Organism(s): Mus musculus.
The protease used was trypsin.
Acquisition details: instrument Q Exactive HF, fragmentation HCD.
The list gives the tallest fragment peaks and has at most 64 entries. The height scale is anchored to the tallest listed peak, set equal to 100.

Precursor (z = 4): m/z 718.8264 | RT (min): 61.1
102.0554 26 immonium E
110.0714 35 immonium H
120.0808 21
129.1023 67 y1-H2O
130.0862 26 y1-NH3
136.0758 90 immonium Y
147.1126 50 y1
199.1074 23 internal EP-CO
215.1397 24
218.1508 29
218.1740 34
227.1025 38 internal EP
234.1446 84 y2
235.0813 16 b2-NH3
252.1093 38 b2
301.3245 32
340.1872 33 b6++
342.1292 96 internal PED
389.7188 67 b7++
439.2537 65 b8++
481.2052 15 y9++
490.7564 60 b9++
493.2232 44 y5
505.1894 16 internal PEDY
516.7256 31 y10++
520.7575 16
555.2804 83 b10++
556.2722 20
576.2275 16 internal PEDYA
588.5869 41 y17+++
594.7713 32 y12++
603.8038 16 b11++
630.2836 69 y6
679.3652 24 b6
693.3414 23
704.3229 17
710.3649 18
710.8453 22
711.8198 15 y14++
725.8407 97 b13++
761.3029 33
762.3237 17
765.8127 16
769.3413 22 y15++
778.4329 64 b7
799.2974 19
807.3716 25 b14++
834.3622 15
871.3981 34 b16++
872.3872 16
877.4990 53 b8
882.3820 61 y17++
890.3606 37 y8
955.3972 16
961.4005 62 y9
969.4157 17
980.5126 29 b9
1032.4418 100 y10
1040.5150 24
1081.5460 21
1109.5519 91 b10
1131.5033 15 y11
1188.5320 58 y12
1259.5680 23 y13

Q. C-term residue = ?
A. It is lysine (K).

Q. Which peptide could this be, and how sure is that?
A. NHARVTVVCEPEDYAGVAAEMHGSDSK
Conf.: probable, 90%
Could also be: n/a

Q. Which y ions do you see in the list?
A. y1, y2, y5, y6, y8, y9, y10, y11, y12, y13, y14, y15 and y17.

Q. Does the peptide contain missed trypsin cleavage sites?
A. 1, namely after R4.